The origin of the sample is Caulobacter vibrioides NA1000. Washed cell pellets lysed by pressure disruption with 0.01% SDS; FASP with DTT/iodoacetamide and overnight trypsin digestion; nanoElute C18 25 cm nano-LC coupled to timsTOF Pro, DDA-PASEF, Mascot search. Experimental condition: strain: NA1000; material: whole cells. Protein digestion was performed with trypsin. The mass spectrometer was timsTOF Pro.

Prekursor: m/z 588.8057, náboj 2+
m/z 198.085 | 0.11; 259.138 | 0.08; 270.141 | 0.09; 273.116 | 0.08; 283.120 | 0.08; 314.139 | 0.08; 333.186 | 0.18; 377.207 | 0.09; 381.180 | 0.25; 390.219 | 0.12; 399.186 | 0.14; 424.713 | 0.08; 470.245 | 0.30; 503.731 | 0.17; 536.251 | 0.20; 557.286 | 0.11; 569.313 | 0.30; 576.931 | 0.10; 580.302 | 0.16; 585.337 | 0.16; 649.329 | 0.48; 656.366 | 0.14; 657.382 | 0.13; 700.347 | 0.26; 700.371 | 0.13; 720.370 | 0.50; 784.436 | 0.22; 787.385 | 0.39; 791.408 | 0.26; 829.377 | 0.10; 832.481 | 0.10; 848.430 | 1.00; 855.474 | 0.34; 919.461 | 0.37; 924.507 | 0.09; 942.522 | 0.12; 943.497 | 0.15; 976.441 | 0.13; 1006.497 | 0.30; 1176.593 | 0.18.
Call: GISAGAALM(ox)VDR
Match confidence: very strong
Alternatives: none in contention
Modifications: oxidation on M9
Elemental formula: C48H85N15O17S
Monoisotopic mass: 1175.5969 Da
Mass error: -0.0 ppm
Intensity explained: 43%
Source protein: DNA-directed RNA polymerase subunit omega (rpoZ, B8H618)
Peaks accounted for:
848.430,y8
720.370,y6
649.329,y5
919.461,y9
1006.497,y10
791.408,y7
536.251,y4
580.302,prec-NH3 2+
585.337,y5-CH4SO
424.713,y8 2+
273.116,y2-NH3